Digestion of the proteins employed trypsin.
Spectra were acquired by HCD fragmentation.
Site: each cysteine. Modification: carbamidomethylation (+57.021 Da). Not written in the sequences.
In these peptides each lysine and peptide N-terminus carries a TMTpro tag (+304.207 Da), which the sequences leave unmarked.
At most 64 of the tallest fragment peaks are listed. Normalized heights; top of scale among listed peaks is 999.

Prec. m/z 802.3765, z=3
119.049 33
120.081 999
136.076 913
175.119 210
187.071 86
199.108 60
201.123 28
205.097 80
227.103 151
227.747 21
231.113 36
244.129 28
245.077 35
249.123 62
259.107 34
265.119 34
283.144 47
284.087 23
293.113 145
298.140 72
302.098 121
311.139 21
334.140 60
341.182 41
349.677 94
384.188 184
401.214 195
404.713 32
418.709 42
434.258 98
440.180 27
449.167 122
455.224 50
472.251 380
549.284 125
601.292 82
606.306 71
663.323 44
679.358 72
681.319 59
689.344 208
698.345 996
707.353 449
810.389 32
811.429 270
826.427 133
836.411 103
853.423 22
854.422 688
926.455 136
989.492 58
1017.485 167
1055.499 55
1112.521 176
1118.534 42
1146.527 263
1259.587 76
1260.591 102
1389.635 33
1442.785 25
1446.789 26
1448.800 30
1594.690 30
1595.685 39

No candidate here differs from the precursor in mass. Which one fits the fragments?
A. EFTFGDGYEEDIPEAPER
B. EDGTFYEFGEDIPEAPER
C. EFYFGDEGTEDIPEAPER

Chosen: B (EDGTFYEFGEDIPEAPER). Matched b and y ions stand at 11 for A, 19 for B and 11 for C.

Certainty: 0.99
Annotation:
120.081: immonium F
136.076: immonium Y
175.119: y1
187.071: internal GE
199.108: internal PE-CO
205.097: internal FG
227.103: internal PE
231.113: internal TF-H2O
245.077: internal ED
249.123: internal TF
265.119: internal YE-CO
283.144: internal FY-CO
284.087: internal GED-H2O
293.113: internal YE
298.140: internal PEA
302.098: internal GED
311.139: internal FY
334.140: internal EFG
349.677: y6^2
384.188: y3-NH3
401.214: y3
434.258: b1
440.180: internal FYE
449.167: internal FGED
455.224: y4-NH3
472.251: y4
549.284: b2
601.292: y5
606.306: b3
679.358: a4
681.319: y6-NH3
689.344: b4-H2O
698.345: y6
707.353: b4
811.429: y7
826.427: a5
836.411: b5-H2O
854.422: b5
926.455: y8
989.492: a6
1017.485: b6
1055.499: y9
1112.521: y10
1118.534: a7
1146.527: b7
1259.587: y11
1260.591: y11+i
1594.690: b11
1595.685: b11+i